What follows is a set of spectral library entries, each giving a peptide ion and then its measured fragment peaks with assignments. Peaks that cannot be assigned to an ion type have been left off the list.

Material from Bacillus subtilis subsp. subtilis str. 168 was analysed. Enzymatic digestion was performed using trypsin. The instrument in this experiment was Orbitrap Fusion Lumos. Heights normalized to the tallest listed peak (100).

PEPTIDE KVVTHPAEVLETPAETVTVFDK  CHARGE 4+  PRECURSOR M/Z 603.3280
```
	169.097; 10.2 [internal-PA]
	185.165; 13.4 [internal-VL-CO]
	201.123; 6.4 [internal-VT]
	213.160; 8.2 [internal-VL]
	298.140; 16.3 [internal-PAE]
	405.224; 8.0 [y7²⁺]
	409.208; 17.1 [y3]
	431.743; 7.6 [b8²⁺]
	435.579; 8.4 [b12³⁺]
	481.277; 17.2 [b9²⁺]
	491.609; 10.7 [b14³⁺]
	508.277; 12.3 [y4]
	534.622; 6.1 [b15³⁺]
	534.957; 9.3 [b15³⁺ 13C]
	537.819; 20.7 [b10²⁺]
	544.785; 20.2 [y10-H2O²⁺]
	553.790; 73.2 [y10²⁺]
	565.346; 10.8 [b5]
	568.305; 9.5 [b16³⁺]
	598.825; 60.9 [prec-H2O⁴⁺]
	599.076; 60.3 [prec-NH3⁴⁺]
	599.326; 63.6 [prec-NH3⁴⁺ 13C]
	609.324; 68.3 [y5]
	635.011; 6.5 [b18³⁺]
	643.858; 21.6 [b12-H2O²⁺]
	652.864; 100.0 [b12²⁺]
	708.392; 31.7 [y6]
	736.909; 24.3 [b14²⁺]
	801.430; 21.4 [b15²⁺]
	809.440; 37.1 [y7]
	842.947; 9.2 [b16-H2O²⁺]
	843.450; 13.3 [b16-H2O²⁺ 13C]
	851.953; 8.4 [b16²⁺]
	920.468; 12.0 [y8-H2O]
	938.482; 34.7 [y8]
	961.547; 10.7 [b9]
	1009.519; 13.9 [y9]
	1106.571; 19.0 [y10]
	1304.719; 6.2 [b12]
```
Conf.: 0.99